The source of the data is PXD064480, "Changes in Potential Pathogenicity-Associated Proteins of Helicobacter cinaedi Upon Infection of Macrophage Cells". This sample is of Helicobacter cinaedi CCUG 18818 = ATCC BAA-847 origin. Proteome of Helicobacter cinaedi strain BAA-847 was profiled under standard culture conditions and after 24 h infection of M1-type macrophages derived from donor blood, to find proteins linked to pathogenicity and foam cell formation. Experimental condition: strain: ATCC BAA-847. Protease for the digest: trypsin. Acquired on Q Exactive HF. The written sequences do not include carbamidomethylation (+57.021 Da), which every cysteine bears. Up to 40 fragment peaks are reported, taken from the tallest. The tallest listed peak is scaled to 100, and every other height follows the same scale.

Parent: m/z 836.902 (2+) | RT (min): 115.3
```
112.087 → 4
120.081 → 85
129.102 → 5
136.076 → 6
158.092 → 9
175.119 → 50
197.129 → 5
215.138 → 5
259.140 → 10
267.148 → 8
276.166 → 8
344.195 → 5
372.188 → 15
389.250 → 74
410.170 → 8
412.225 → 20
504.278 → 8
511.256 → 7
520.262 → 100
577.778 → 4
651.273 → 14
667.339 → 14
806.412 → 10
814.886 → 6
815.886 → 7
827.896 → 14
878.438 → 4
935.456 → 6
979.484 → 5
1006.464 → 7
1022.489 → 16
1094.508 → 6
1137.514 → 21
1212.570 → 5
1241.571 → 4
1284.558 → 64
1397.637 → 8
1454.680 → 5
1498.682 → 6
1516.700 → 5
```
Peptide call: (pyro)-QLFFDSERYDLTR
Confidence in the match: 0.99
PTMs: cyclisation to pyroglutamate on the N-terminus | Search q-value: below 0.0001 | Protein: Multifunctional fusion protein (rpoB, A0ABN0B7Z4) | Taxon: Helicobacter cinaedi | Observed mass: 1671.789 Da
Identified fragments: 112.09 -> immonium R-NH3, 120.08 -> immonium F, 136.08 -> immonium Y, 158.09 -> y1-NH3, 175.12 -> y1, 197.13 -> a2, 215.14 -> int(LT), 259.14 -> y2-NH3, 276.17 -> y2, 344.20 -> a3, 372.19 -> b3, 389.25 -> y3, 410.17 -> int(FFD), 412.23 -> y6 2+, 504.28 -> y4, 511.26 -> y8-H2O 2+, 520.26 -> y8 2+, 577.78 -> y9 2+, 667.34 -> y5, 806.41 -> y6-NH3, 827.90 -> precursor-H2O 2+, 935.46 -> y7-NH3, 1006.46 -> b8, 1022.49 -> y8-NH3, 1137.51 -> y9-NH3, 1284.56 -> b10, 1397.64 -> b11, 1498.68 -> b12